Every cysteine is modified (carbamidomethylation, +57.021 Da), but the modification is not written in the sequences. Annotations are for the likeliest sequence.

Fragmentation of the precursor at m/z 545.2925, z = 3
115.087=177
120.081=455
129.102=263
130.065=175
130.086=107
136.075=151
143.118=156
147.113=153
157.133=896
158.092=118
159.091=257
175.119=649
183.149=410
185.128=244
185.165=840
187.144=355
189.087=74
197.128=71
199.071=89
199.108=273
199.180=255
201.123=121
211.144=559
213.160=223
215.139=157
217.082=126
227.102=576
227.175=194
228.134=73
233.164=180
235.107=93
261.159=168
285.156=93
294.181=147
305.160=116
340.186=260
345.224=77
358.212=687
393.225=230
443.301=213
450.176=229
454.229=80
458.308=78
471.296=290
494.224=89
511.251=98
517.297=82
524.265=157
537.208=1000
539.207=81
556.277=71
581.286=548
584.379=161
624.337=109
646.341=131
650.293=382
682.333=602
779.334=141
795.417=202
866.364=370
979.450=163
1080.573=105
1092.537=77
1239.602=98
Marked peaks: 175.119 y1 +R; 450.176 y3 +CD; 537.208 y4 +S; 650.293 y5 +I; 779.334 y6 +E; 866.364 y7 +S; 979.450 y8 +L; 1092.537 y9 +I; 1239.602 y10 +F; 185.128 b2 +AI; 158.092 y1-NH3; 157.133 a2; 358.212 int. PLF; 471.296 int. IPLF; 584.379 int. PLFIL; 120.081 imm(F)
Proposed sequence: AIPLFILSEISCDR, 0.99
Modifications: only the fixed ones | Formula: C73H120N18O22S | Calculated monoisotopic mass: 1632.8545 Da | Share of listed intensity explained: 38% | Source protein: Acyl-CoA thioester hydrolase (ybgC, B6EGJ9) | Residues whose order the peaks leave open: A1-I2, P3-L4, C12-D13
Looks chimeric with: VIPELNGLLTGMAFR/3 at m/z 544.30, with 213.160 b2; 393.225 y3; 524.265 y4; 581.286 y5; 682.333 y6; 795.417 y7

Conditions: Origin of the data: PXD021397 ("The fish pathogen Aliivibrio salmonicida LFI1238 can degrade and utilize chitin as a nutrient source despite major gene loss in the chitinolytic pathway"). The sample was prepared from Aliivibrio salmonicida LFI1238. The protease used was trypsin. Acquisition: HCD on Q Exactive.